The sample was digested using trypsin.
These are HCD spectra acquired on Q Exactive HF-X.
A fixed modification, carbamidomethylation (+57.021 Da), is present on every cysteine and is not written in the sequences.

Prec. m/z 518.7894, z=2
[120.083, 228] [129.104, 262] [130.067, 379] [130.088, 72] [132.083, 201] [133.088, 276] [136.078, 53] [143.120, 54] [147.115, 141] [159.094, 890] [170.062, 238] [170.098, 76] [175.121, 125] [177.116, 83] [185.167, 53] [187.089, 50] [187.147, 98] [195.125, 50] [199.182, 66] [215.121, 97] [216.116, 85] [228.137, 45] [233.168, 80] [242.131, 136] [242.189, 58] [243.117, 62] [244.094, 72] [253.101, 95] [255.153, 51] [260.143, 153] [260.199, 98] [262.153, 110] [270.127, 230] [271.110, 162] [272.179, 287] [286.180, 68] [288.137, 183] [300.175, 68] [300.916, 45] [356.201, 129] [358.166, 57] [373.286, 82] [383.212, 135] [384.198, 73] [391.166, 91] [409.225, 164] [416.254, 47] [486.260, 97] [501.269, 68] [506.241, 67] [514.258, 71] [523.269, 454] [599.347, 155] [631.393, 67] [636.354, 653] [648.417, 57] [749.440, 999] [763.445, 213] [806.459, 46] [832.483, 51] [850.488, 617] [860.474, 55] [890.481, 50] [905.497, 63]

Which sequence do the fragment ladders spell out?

Precursor m/z 518.7894 at 2+ works out to 1035.564 Da neutral mass.

y series, C-terminal end first, starting from the mass of water plus a proton (19.018):
y1 175.121: +156.103 = R
y2 262.153: +87.032 = S
y3 409.225: +147.072 = F
y4 523.269: +114.044 = N
y5 636.354: +113.085 = L/I
y6 749.440: +113.086 = L/I
y7 850.488: +101.048 = T
The gap from the last y ion to the whole peptide (MH+) is 186.08, which corresponds to W

The matched sequence, WTLLNFSR, has a theoretical mass of 1035.550 Da. Telling L from I takes more than these masses.

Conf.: secure
Matched peaks: 120.083 -> immonium F | 159.094 -> immonium W | 175.121 -> y1 | 228.137 -> int(LN) | 260.143 -> a2 | 262.153 -> y2 | 270.127 -> b2-18 | 288.137 -> b2 | 383.212 -> b3-18 | 409.225 -> y3 | 506.241 -> y4-17 | 523.269 -> y4 | 636.354 -> y5 | 749.440 -> y6 | 832.483 -> y7-18 | 850.488 -> y7